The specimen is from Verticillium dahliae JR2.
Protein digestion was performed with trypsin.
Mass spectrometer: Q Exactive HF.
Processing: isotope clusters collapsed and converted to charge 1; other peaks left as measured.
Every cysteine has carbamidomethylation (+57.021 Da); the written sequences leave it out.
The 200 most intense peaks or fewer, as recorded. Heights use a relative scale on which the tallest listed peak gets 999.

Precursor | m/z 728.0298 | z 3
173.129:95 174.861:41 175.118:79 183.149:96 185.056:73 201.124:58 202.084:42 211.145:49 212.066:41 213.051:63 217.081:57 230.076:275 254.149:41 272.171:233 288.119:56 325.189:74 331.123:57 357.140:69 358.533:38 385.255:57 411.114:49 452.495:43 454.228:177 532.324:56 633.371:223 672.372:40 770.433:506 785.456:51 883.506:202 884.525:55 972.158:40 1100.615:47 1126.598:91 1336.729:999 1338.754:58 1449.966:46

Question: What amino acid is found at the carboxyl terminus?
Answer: Arginine, written R.

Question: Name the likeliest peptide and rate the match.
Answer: DNTDASLEPLNEIHTFIPR
ID confidence: very high
Could also be: none found

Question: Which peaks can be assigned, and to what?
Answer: 175.118 [y1]; 272.171 [y2]; 385.255 [y3]; 532.324 [y4]; 633.371 [y5]; 770.433 [y6]; 883.506 [y7]; 1126.598 [y9]; 1336.729 [y11]; 230.076 [b2]; 331.123 [b3]; 212.066 [b2-H2O]; 213.051 [b2-NH3]; 202.084 [a2]; 173.129 [internal SL-CO]; 183.149 [internal PL-CO]; 201.124 [internal SL]; 211.145 [internal PL]; 217.081 [internal TD]; 288.119 [internal TDA]; 325.189 [internal PLN]; 454.228 [internal EPLN]

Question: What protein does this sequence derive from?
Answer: Glycine cleavage system P protein (BJF96_g5351, A0AA44WKR8), residues 69 to 87; the same sequence is also encoded elsewhere (other genes: 1).

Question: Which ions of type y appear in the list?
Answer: y1, y2, y3, y4, y5, y6, y7, y9 and y11.

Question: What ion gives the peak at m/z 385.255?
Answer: At m/z 385.255 the ion is y3, which denotes the last 3 residues (IPR), charge 1+.

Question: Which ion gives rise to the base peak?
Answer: mz=1336.729; ion=y11; description=the last 11 residues (PLNEIHTFIPR), charge 1+